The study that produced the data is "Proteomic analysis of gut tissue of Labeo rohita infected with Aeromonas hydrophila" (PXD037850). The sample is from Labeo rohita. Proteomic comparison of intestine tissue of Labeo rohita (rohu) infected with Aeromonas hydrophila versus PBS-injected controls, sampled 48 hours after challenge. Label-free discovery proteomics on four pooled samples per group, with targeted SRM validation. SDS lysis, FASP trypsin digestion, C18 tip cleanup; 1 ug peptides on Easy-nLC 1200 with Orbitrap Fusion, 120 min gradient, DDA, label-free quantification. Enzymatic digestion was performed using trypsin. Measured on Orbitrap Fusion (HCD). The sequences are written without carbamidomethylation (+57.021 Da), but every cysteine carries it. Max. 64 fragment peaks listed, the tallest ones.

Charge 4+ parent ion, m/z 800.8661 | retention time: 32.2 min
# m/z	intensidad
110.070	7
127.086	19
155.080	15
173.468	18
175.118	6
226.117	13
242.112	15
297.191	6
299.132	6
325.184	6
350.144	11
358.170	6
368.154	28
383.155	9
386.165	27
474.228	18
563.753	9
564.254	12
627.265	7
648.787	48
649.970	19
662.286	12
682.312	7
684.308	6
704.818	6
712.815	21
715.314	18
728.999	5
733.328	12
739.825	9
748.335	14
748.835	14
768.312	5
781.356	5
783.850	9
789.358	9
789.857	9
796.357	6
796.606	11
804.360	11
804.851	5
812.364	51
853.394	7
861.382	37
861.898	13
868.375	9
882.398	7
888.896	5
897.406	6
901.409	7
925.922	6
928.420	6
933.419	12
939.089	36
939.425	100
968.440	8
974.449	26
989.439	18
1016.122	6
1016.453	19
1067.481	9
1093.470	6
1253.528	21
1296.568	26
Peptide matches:
1) GPSGSP[Oxidation]GPDGNKGEPGAVGAAGAP[Oxidation]GHQGAAGMP[Oxidation]GER, 70%
Measured neutral mass: 3199.435 Da
Fragment annotation:
y31+++ 13C 939.425
y18++ 812.364
y13++ 648.787
y9+ 861.382
y31+++ 939.089
b5-H2O+ 368.154
b5+ 386.165
y22++ 974.449
y13+ 1296.568
b14+ 1253.528
y15++ 712.815
y34+++ 13C 1016.453
a2+ 127.086
y22+++ 649.970
y4+ 474.228
y7-H2O+ 715.314
y10+ 989.439
b2+ 155.080
b3+ 242.112
y16++ 13C 748.835
y16++ 748.335
int PGA 226.117
y19++ 861.898
y6+ 662.286
y7+ 733.328
y11++ 13C 564.254
y8+ 804.360
precursor-NH3++++ 796.606
b12+ 1067.481
b18++ 13C 789.857
y11++ 563.753
y17++ 783.850
b17++ 739.825
b18++ 789.358
int P[Oxidation]GPD 383.155
imm H 110.070
y29+++ 882.398
y30+++ 901.409
b14++ 627.265
b20++ 853.394
y34+++ 1016.122
y14++ 684.308
y1+ 175.118
y20++ 897.406
int PGAV 325.184
y21++ 925.922
b4+ 299.132
a5+ 358.170
precursor-H2O++++ 796.357
b9+ 768.312
b21++ 888.896